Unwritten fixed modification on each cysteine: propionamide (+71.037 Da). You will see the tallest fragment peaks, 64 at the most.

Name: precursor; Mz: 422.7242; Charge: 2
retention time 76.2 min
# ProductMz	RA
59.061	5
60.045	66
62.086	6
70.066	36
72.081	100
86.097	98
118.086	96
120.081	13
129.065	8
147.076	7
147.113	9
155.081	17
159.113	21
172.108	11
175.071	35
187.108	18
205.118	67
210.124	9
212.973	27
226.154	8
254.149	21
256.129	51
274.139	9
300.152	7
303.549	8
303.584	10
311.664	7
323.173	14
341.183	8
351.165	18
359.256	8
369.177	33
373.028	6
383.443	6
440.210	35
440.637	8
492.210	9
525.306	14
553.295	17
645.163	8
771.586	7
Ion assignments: Imm-V (72.08); Imm-L/I (86.10); y1 (118.09); y2 (205.12); Imm-S (60.05); Imm-P (70.07); internal-SS (175.07); b5 (440.21); b4 (369.18); b3 (254.15); y2-H2O (187.11); b4-H2O (351.17); b6 (553.30); b2 (155.08); a6 (525.31); y3-H2O (274.14); a3 (226.15); a4 (341.18); internal-SS-CO (147.08)
Putative peptide: PGVDALSSV
Confidence: 99%
Elemental formula: C36H61N9O14; Calculated mass: 843.4338 Da; Error: +0.1 ppm; Matched intensity: 73%; Bond coverage: 7 of 8; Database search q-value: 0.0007; Source protein: Phosphoglycerate kinase 1 (PGK1, Q3T0P6); Precursor neutral mass: 843.434 Da; Peptide ends: one end was not made by the enzyme

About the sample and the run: Species: Bos taurus. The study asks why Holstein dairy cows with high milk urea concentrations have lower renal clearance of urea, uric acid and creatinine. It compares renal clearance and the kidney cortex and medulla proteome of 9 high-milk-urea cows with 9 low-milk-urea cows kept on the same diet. Recorded for this sample: strain: German Holstein; material: kidney cortex and medulla; medium: total mixed ration, 15% crude protein. Enzymatic digestion was performed using trypsin. Source instrument: Q Exactive HF.